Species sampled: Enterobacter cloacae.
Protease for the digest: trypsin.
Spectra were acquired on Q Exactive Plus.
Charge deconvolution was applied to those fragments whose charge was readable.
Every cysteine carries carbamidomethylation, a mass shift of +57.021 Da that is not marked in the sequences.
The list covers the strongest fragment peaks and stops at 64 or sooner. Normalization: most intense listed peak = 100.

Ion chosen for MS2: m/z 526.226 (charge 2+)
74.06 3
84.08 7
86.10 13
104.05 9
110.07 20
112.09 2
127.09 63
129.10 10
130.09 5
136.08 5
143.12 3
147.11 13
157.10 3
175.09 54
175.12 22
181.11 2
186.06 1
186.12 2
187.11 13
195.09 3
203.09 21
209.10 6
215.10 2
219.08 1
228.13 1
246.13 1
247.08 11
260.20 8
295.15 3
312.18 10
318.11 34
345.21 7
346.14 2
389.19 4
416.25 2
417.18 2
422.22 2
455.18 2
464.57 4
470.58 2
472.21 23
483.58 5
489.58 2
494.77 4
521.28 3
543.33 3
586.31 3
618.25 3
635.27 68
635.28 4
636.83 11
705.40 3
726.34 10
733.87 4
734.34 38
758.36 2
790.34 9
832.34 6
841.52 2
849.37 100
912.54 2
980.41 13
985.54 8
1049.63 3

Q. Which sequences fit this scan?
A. AMDVYCHR
Estimated probability: 99%

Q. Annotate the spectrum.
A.
mz,ion
104.05,immonium M
110.07,immonium H
112.09,immonium R-NH3
136.08,immonium Y
175.09,a2
175.12,y1
187.11,internal-DV-CO
203.09,b2
215.10,internal-DV
219.08,internal-MD-CO
247.08,internal-MD
295.15,y2-NH3
312.18,y2
318.11,b3
346.14,internal-MDV
389.19,a4
417.18,b4
455.18,y3-NH3
472.21,y3
618.25,y4-NH3
635.27,y4
734.34,y5
832.34,y6-NH3
849.37,y6
980.41,y7

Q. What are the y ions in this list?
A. y1, y2, y3, y4, y5, y6 and y7.

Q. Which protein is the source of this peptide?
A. Acetate kinase (ackA_1, A0A377LW73), residues 73 to 80 (not unique: other genes encoding it, 1).

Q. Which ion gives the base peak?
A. m/z 849.37 is labelled y6, which refers to the last 6 residues (DVYCHR), charge 1+.